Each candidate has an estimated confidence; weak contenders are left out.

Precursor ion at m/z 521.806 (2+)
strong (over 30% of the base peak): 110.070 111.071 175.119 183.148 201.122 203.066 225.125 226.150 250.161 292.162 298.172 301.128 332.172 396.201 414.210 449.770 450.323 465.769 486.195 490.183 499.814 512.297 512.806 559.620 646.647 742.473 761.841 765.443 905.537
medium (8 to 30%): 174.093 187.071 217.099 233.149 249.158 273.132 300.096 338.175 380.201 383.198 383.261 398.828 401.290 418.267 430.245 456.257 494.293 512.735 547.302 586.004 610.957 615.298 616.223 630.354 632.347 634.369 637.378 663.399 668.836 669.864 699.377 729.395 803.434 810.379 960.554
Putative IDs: {"HYILDLLR": 0.99}
Mods: none
Chemical formula: C49H79N13O12
Cleavages seen: 5 of 7
Taxon: Homo sapiens
Fragment annotation: 175.119 = y1+, 401.290 = y3+, 742.473 = y6+, 905.537 = y7+, 301.128 = b2+, 414.210 = b3+, 396.201 = b3-H2O+, 273.132 = a2+, 512.806 = p-H2O++, 110.070 = Imm-H

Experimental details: Source species: Homo sapiens. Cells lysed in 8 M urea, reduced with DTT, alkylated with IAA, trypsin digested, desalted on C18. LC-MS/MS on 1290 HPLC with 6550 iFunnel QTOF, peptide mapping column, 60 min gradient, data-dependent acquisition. Recorded for this sample: strain: HepaRG; material: differentiated HepaRG cells; genotype: vector control. Cleaved with trypsin. For these measurements the instrument was 6550 iFunnel Q-TOF LC/MS.